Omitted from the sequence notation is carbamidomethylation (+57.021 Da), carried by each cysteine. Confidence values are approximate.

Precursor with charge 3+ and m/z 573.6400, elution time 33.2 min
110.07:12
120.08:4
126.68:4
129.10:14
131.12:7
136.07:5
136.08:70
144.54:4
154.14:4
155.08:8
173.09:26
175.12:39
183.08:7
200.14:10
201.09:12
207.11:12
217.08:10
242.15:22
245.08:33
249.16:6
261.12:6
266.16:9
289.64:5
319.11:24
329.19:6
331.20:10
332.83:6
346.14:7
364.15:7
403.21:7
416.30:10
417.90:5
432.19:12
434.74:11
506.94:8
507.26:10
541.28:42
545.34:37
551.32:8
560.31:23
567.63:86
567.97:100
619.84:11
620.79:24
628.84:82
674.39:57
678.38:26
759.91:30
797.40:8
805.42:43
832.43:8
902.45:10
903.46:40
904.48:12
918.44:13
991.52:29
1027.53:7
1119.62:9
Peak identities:
mz,ion
175.12,y1+
416.30,y3+
545.34,y4+
674.39,y5+
805.42,y6+
403.21,y6++
904.48,y7+
991.52,y8+
1119.62,y9+
560.31,y9++
628.84,y10++
678.38,y11++
759.91,y12++
506.94,y12+++
201.09,b2+
364.15,b3+
200.14,y3-NH3++
551.32,y9-H2O++
619.84,y10-H2O++
183.08,b2-H2O+
346.14,b3-H2O+
797.40,b7-H2O+
173.09,a2+
567.63,parent-H2O+++
567.97,parent-NH3+++
266.16,internal HK
110.07,Imm-H
136.08,Imm-Y
Proposed peptides:
1. EAYVHKSVMEELKR (0.90)
PTMs: none
Calculated monoisotopic mass: 1717.8821 Da
Error: +9.3 ppm
Matched intensity: 68%
Measured neutral mass: 1717.898 Da
Order taken from the database: E1-A2, L12-K13

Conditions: The analysed material came from Homo sapiens. Enzyme: trypsin. The fragmentation method was HCD.